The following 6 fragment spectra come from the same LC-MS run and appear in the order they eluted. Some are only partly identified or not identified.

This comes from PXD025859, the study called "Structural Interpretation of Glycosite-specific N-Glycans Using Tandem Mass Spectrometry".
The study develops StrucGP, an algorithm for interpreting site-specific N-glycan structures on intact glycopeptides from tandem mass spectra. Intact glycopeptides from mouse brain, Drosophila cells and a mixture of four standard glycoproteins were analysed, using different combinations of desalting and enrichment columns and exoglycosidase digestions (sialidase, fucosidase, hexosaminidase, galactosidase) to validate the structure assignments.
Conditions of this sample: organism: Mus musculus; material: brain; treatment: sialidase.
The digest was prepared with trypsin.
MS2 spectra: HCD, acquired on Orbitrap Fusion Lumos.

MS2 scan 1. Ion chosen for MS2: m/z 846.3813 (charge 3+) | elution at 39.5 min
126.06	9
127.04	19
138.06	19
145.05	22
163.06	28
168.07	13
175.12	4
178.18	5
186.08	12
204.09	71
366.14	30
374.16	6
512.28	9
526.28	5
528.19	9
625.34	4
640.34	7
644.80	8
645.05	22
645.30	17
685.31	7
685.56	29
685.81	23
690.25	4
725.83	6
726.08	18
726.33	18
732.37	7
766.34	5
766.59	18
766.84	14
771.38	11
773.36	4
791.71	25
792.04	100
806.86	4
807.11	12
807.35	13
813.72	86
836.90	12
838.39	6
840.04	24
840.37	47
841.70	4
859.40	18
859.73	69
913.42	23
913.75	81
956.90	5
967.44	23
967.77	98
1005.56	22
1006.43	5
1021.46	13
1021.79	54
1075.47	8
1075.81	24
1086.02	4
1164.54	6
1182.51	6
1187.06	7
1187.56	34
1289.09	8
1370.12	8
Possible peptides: no reliable match

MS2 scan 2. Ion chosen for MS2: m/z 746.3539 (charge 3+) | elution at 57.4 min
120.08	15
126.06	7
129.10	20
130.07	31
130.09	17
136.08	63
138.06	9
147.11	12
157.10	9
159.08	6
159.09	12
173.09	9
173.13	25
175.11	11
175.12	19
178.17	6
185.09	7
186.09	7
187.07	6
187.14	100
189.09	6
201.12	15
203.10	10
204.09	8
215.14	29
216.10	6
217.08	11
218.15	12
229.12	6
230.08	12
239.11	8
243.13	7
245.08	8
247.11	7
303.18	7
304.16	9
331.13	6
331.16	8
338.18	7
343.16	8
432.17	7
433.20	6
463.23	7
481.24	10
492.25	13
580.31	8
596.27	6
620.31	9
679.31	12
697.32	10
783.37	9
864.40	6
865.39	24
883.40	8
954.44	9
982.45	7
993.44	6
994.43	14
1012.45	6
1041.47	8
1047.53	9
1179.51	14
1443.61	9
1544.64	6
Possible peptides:
* TLQ(deam)ITHVSEADSGNYQ(deam)C(cam)IAK (fair)
* TLQITHVSEADSGNYQ(deam)C(cam)IAK selected as M+1 (speculative)
Species: Mus musculus
Peak annotations (top candidate):
m/z 147.11: y1+
m/z 218.15: y2+
m/z 620.31: y5+
m/z 783.37: y6+
m/z 954.44: y8+
m/z 1041.47: y9+
m/z 1443.61: y13+
m/z 215.14: b2+
m/z 129.10: y1-H2O+
m/z 130.09: y1-NH3+
m/z 201.12: y2-NH3+
m/z 865.39: b16-NH3++
m/z 187.14: a2+
m/z 331.13: int. ADSG
m/z 338.18: int. THV
m/z 481.24: int. Q(deam)ITH
m/z 136.08: imm Y

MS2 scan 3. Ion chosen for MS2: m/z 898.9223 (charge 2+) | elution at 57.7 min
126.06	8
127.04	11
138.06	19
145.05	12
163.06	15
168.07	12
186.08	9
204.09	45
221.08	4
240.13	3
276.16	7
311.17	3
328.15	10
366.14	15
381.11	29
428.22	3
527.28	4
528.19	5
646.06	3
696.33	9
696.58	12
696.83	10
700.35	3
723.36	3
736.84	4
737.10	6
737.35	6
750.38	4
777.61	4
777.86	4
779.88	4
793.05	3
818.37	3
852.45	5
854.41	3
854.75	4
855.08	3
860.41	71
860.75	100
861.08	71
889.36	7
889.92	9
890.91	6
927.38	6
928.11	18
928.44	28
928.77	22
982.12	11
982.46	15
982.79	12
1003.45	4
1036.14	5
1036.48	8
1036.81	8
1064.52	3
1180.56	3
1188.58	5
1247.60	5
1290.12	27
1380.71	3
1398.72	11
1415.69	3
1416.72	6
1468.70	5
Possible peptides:
* NLEAVETLGSTSTIC(cam)SD (fair)
Peak annotations:
m/z 221.08: y2+
m/z 381.11: y3+
m/z 927.38: y9+
m/z 428.22: b4+
m/z 527.28: b5+
m/z 1416.72: b14+
m/z 852.45: b8-H2O+
m/z 1398.72: b14-H2O+

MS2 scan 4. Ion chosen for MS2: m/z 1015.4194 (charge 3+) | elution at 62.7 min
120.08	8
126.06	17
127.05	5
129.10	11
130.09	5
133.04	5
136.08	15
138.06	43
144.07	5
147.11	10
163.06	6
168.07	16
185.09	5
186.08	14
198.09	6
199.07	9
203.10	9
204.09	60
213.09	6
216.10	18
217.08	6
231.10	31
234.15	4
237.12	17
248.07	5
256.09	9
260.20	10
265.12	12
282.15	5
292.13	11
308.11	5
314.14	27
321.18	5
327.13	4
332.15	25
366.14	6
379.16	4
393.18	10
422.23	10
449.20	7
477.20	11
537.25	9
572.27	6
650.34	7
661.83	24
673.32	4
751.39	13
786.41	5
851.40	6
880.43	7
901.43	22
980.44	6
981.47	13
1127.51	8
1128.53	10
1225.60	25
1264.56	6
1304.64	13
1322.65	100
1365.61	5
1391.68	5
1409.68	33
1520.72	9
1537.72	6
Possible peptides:
* GSESQVFC(cam)SC(cam)SYDATTHFETTC(cam)NDIK (good)
Backbone bonds with an ion: 7 of 25
Peak annotations:
m/z 147.11: y1+
m/z 260.20: y2+
m/z 851.40: y7+
m/z 980.44: y8+
m/z 1127.51: y9+
m/z 1264.56: y10+
m/z 1365.61: y11+
m/z 129.10: y1-H2O+
m/z 130.09: y1-NH3+
m/z 127.05: b2-H2O+
m/z 256.09: b3-H2O+
m/z 120.08: imm F
m/z 133.04: imm C(cam)
m/z 136.08: imm Y

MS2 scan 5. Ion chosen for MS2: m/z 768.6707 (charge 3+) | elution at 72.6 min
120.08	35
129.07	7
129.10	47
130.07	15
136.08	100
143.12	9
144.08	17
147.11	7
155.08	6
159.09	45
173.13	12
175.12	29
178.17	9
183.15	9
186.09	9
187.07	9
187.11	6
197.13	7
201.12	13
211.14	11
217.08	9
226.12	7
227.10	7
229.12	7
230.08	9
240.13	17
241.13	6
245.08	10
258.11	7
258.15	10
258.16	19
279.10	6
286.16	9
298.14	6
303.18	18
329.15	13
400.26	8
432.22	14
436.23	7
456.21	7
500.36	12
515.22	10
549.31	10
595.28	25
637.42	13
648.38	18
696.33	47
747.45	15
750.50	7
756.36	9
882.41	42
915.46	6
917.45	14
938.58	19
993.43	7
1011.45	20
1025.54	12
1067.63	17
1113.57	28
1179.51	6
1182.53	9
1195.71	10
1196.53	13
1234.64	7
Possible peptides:
* WVNDVEDSYGQQ(deam)WTYEQR (good)
Backbone bonds with an ion: 10 of 17 | Species: Mus musculus
Peak annotations:
m/z 175.12: y1+
m/z 303.18: y2+
m/z 432.22: y3+
m/z 595.28: y4+
m/z 696.33: y5+
m/z 882.41: y6+
m/z 1011.45: y7+
m/z 1196.53: y9+
m/z 286.16: b2+
m/z 515.22: b4+
m/z 1179.51: y9-NH3+
m/z 258.16: a2+
m/z 186.09: int. GQ
m/z 201.12: int. VE-CO
m/z 217.08: int. ED-CO
m/z 229.12: int. VE
m/z 230.08: int. ND
m/z 245.08: int. ED
m/z 258.11: int. QQ(deam)
m/z 329.15: int. VND
m/z 136.08: imm Y
m/z 159.09: imm W

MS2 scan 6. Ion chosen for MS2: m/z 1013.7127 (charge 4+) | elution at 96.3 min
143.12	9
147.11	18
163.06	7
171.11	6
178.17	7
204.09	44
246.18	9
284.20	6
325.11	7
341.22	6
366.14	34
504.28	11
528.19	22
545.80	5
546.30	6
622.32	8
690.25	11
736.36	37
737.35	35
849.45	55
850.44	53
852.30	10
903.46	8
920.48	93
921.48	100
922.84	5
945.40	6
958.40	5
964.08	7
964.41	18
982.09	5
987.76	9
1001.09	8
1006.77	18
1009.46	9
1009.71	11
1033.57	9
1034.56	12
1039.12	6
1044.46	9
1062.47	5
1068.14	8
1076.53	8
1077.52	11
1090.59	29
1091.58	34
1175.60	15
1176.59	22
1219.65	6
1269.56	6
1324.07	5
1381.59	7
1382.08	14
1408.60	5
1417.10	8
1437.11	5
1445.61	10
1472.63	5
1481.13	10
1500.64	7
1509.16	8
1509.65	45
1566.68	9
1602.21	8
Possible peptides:
* GILGYTEDQVVSC(cam)DFN(deam)SNSHSSTFDAGAGIALN(deam)DNFVK (speculative)
* GILGYTEDQVVSC(cam)DFNSN(deam)SHSSTFDAGAGIALN(deam)DNFVK (speculative)
* GILGYTEDQ(deam)VVSC(cam)DFNSNSHSSTFDAGAGIALN(deam)DNFVK (speculative)
* GILGYTEDQVVSC(cam)DFN(deam)SN(deam)SHSSTFDAGAGIALNDNFVK (speculative)
Peak annotations (top candidate):
m/z 147.11: y1+
m/z 246.18: y2+
m/z 622.32: y5+
m/z 737.35: y6+
m/z 850.44: y7+
m/z 921.48: y8+
m/z 1034.56: y9+
m/z 1091.58: y10+
m/z 546.30: y10++
m/z 1219.65: y12+
m/z 1602.21: y30++
m/z 171.11: b2+
m/z 284.20: b3+
m/z 341.22: b4+
m/z 504.28: b5+
m/z 1076.53: b10+
m/z 1175.60: b11+
m/z 1324.07: b24++
m/z 1381.59: b25++
m/z 1417.10: b26++
m/z 1445.61: b27++
m/z 1481.13: b28++
m/z 1509.65: b29++
m/z 903.46: y8-H2O+
m/z 1408.60: b26-NH3++
m/z 1437.11: b27-NH3++
m/z 1472.63: b28-NH3++
m/z 1500.64: b29-H2O++
m/z 143.12: a2+
m/z 1009.46: p-NH3++++
m/z 1009.71: p-NH3++++ isotope
m/z 1382.08: b25++ isotope